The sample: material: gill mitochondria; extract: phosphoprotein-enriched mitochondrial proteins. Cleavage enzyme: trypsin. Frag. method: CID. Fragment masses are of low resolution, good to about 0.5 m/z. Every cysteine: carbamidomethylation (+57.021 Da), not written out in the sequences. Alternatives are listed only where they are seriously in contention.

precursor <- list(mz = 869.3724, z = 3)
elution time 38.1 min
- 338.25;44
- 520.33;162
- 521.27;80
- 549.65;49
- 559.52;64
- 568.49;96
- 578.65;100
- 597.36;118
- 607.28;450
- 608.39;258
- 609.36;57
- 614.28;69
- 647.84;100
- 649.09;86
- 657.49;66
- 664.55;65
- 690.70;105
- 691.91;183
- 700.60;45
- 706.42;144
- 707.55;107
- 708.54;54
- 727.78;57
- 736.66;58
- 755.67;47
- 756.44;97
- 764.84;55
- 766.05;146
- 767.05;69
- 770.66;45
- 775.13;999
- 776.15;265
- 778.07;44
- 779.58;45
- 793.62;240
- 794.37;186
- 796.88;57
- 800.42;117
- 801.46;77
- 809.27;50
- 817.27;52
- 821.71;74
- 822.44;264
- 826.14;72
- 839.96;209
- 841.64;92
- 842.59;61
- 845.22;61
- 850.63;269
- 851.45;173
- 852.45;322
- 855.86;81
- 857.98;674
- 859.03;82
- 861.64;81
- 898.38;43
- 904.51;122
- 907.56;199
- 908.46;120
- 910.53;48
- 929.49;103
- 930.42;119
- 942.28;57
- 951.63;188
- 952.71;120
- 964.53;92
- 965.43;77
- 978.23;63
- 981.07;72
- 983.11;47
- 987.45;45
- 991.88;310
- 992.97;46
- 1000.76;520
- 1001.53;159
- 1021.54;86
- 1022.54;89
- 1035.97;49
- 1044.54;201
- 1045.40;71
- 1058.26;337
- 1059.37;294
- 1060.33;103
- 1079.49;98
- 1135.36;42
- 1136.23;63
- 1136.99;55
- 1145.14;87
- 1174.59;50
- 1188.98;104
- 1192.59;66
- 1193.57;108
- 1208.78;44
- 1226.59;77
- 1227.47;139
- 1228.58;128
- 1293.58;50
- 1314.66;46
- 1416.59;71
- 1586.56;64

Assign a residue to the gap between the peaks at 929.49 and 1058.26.
Gap: 128.77 | Match: glutamate (E) | Residue mass: 129.04

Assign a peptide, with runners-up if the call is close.
YSDRYDEEPASTGGGGGGGSVSSNSGR
ID confidence: 0.99

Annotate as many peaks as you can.
338.25 = a3; 520.33 = y5; 568.49 = y14^2; 578.65 = b9^2; 607.28 = y6; 706.42 = y7; 736.66 = b13^2; 764.84 = b14^2; 766.05 = y19-H2O^2; 775.13 = y19^2; 793.62 = b15^2 or y8; 800.42 = b6; 801.46 = b6+i; 841.64 = b17-H2O^2; 850.63 = b17^2 or y9; 907.56 = y10 or b19^2; 929.49 = b7; 964.53 = y11; 991.88 = b21-H2O^2 or b21-NH3^2; 1000.76 = b21^2; 1021.54 = y12; 1058.26 = b8; 1174.59 = y15-H2O; 1192.59 = y15; 1226.59 = b10; 1293.58 = y16

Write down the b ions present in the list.
b6, b7, b8, b9, b10, b13, b14 and b21.

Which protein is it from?
ENTH domain-containing protein (A0A8W8IWY0), residues 170 to 196.

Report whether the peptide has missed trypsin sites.
The count is 1, after R4.

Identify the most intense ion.
m/z: 775.13 | Ion: y19^2 | Description: the last 19 residues (PASTGGGGGGGSVSSNSGR), charge 2+